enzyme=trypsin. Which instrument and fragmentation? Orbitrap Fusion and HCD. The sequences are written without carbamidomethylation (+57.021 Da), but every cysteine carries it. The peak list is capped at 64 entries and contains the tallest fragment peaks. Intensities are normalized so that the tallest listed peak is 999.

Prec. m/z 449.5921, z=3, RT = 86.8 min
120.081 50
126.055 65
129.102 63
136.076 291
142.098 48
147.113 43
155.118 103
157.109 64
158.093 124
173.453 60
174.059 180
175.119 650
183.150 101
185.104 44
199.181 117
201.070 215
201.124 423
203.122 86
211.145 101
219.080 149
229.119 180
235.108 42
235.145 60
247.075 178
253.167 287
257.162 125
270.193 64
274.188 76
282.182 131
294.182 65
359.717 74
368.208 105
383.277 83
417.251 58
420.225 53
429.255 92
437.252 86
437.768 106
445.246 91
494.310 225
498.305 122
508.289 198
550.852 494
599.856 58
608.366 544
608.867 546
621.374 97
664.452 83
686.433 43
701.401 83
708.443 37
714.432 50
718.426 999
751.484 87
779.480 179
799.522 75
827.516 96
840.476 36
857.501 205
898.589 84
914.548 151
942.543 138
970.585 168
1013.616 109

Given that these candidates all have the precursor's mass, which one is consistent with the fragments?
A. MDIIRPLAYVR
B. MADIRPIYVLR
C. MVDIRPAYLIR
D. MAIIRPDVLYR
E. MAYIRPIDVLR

Candidate A.

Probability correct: 99%
Ions assigned: 136.08 [imm Y], 157.11 [y1-H2O], 158.09 [y1-NH3], 175.12 [y1], 183.15 [internal PL-CO], 201.12 [internal DI-CO], 211.15 [internal PL], 219.08 [a2], 229.12 [internal DI], 235.11 [internal AY], 247.08 [b2], 257.16 [y2-NH3], 270.19 [internal IR], 274.19 [y2], 282.18 [internal PLA], 359.72 [y6 2+], 383.28 [internal IIR], 420.23 [y3-NH3], 429.26 [y7-NH3 2+], 437.25 [y3], 437.77 [y7 2+], 445.25 [internal PLAY], 494.31 [y8 2+], 498.31 [internal DIIR], 508.29 [y4], 550.85 [y9 2+], 599.86 [y10-NH3 2+], 608.37 [y10 2+], 608.87 [y10 2+ iso1], 621.37 [y5], 701.40 [y6-NH3], 718.43 [y6], 857.50 [y7-NH3], 970.59 [y8-NH3]